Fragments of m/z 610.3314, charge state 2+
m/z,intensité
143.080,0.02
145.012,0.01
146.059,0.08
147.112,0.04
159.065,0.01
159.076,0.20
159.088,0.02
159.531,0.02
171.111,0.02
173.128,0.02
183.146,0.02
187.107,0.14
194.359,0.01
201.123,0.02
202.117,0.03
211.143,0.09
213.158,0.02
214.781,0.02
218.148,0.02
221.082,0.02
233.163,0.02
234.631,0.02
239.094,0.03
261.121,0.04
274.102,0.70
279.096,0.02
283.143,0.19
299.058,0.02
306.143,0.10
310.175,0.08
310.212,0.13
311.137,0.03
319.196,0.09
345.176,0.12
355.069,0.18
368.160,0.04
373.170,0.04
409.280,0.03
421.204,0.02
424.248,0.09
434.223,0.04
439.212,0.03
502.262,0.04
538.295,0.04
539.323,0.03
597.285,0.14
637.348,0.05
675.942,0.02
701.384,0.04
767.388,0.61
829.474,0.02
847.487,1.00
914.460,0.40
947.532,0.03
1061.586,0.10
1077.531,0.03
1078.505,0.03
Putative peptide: SADVPLVVEYK
Reliability: 0.99
Modified residues: none | Theoretical neutral mass: 1218.6496 Da | Share of listed intensity explained: 51% | Backbone bonds with an ion: 7 of 10 | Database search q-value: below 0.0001 | From protein: Proliferating cell nuclear antigen (PCNA, P12004) | Residues: 230-240 | Species: Homo sapiens
Assigned peaks:
mz,ion
147.112,y1
159.076,b2
183.146,internal-PL-CO
211.143,internal-PL
213.158,internal-LV
274.102,b3
310.175,y2
310.212,internal-VPL
345.176,a4
373.170,b4
409.280,internal-VPLV
421.204,y3-H2O
424.248,y7 2+
439.212,y3
637.348,y5
701.384,internal-PLVVEY
829.474,y7-H2O
847.487,y7
1061.586,y9

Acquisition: The sample was prepared from Homo sapiens. Sample details: strain: HCT116; material: cells; treatment: doxorubicin and biotin; dose: doxorubicin 1 µM; biotin 50 µM; time: 24 h; medium: McCoy's 5A with dialyzed FBS; extract: streptavidin enrichment of biotinylated proteins. Peptides were produced with trypsin as the protease. The mass spectrometer used for acquisition was Q Exactive. Peaks come from MaxQuant's processed lists, in which most multiply charged fragments are given as 1+.